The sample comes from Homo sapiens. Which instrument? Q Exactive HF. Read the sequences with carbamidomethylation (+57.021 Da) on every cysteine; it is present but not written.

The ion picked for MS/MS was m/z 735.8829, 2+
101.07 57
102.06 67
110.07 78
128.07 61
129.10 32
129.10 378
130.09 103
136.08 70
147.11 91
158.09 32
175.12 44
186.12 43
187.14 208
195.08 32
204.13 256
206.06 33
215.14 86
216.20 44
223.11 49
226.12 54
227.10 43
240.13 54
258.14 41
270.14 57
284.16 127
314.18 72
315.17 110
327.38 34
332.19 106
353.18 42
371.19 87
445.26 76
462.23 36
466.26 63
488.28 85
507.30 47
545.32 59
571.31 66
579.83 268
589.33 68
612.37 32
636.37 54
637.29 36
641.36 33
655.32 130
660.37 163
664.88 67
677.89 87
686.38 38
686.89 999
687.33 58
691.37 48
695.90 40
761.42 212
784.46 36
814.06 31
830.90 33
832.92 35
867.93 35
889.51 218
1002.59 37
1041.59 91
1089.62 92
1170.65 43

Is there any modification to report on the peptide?
Yes (phosphorylation on S3).

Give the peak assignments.
ion	m/z
precursor-H3PO4++	686.89
y1-H2O	129.10
y12-H3PO4++	579.83
y2	204.13
y9	889.51
y8	761.42
a2	187.14
y7	660.37
b3-H3PO4	284.16
y3-NH3	315.17
y3	332.19
y1-NH3	130.09
y11	1089.62
b11-H3PO4	1041.59
y1	147.11
b4-H3PO4	371.19
b2	215.14
y5	488.28
y9++	445.26
y3-H2O	314.18
y6	589.33
y6-H2O	571.31
y11++	545.32
imm(Q)	101.07
internal TGV-H2O	240.13
y13-H3PO4++	636.37
y2-H2O	186.12
internal TGV	258.14
y10	1002.59
b8-H3PO4	784.46
b6-H3PO4	612.37

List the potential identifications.
TLS(ph)SIKTATGVQGK - 98%

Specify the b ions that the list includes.
b2.

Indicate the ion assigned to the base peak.
m/z 686.89 is labelled precursor-H3PO4++, which refers to the whole peptide after loss of phosphoric acid.

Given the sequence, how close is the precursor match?
From the calculated m/z, 735.8818, an error of +1.5 ppm follows.

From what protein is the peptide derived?
Rab GTPase-activating protein 1 (RABGAP1, Q9Y3P9), residues 1053 to 1066.